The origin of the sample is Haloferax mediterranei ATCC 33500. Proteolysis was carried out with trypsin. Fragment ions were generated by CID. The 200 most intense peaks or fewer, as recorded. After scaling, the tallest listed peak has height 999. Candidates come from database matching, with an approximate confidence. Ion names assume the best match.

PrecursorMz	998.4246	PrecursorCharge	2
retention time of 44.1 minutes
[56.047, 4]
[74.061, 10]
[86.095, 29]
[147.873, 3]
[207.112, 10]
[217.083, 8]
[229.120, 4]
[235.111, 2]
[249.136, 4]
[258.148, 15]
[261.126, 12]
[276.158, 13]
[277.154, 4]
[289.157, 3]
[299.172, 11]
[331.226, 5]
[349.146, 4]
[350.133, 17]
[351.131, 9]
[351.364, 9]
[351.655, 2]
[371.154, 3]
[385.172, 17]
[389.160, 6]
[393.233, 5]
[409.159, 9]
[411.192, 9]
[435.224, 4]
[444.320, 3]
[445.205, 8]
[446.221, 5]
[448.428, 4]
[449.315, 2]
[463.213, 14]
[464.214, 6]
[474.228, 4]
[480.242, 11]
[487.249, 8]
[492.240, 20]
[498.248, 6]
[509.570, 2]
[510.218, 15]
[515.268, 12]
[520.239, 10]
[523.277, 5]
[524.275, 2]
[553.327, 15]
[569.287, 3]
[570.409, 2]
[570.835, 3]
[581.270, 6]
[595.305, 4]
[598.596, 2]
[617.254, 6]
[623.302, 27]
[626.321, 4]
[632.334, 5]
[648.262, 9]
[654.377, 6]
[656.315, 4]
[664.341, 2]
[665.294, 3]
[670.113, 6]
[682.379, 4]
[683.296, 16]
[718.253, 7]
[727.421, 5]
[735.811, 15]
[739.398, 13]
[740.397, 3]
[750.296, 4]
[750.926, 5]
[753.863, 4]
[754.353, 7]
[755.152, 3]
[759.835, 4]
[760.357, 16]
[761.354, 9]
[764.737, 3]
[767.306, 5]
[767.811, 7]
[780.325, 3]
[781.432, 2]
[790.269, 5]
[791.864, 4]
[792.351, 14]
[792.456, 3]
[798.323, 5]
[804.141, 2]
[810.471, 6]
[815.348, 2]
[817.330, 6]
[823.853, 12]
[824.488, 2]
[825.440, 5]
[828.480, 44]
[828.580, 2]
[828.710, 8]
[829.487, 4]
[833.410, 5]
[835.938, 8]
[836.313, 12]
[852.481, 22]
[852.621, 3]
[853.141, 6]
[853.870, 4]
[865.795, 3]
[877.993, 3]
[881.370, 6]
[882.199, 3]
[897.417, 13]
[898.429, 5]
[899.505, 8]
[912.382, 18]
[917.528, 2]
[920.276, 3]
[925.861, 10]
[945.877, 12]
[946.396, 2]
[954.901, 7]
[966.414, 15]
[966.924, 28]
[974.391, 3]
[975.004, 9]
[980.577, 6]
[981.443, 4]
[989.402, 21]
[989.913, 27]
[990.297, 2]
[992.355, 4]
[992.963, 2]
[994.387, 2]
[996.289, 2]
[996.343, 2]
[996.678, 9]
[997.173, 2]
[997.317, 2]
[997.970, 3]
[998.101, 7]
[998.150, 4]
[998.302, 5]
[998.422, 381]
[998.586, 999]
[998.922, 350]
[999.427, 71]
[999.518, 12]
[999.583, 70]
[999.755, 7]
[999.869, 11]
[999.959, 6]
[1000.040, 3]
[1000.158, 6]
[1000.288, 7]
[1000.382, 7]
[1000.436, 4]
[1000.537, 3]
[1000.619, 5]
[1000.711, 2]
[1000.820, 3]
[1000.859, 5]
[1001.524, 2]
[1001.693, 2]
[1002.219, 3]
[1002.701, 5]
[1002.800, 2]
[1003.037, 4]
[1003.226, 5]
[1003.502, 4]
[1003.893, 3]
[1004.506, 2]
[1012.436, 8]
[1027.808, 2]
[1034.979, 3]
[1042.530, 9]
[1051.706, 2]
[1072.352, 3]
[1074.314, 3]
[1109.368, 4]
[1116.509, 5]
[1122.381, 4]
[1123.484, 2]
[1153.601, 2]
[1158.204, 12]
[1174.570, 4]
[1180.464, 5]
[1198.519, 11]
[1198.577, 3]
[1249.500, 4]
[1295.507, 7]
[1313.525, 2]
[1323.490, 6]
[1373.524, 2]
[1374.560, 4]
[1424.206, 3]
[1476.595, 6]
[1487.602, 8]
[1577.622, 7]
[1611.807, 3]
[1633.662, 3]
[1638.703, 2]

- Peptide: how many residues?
  Its length is 17 residues.

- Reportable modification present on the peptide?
  Yes, it has oxidation on M14.

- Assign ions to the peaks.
  276.158 y2 +EK, 510.218 y4 +M[+15.9949]S, 623.302 y5 +I, 760.357 y6 +H, 897.417 y7 +H, 1012.436 y8 +D, 1198.519 y10 +GE, 1313.525 y11 +D, 1476.595 y12 +Y, 767.306 y13++ +G, 823.853 y14++ +I, 881.370 y15++ +D, 954.901 y16++ +F, 350.133 b3 +SFD, 463.213 b4 +I, 520.239 b5 +G, 683.296 b6 +Y, 798.323 b7 +D, 1373.524 b12, 1633.662 b14 +IM[+15.9949], 817.330 b14++, 258.148 y2-H2O, 446.221 y4-CH4SO, 1123.484 y9-H2O, 1295.507 y11-H2O, 648.262 y11-H2O++, 815.348 y14-NH3++, 945.877 y16-H2O++, 946.396 y16-NH3++, 445.205 b4-H2O, 665.294 b6-H2O, 780.325 b7-H2O, 207.112 a2, 435.224 a4, 492.240 a5, 966.414 precursor-CH4SO++, 989.402 precursor-H2O++, 998.422 precursor++, 86.095 immonium L/I, 464.214 b4 isotope, 761.354 y6 isotope, 767.811 y13++ isotope, 998.922 precursor++ isotope, 999.427 precursor++ 2nd isotope

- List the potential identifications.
  SFDIGYDGEDHHIM[+15.9949]SEK - high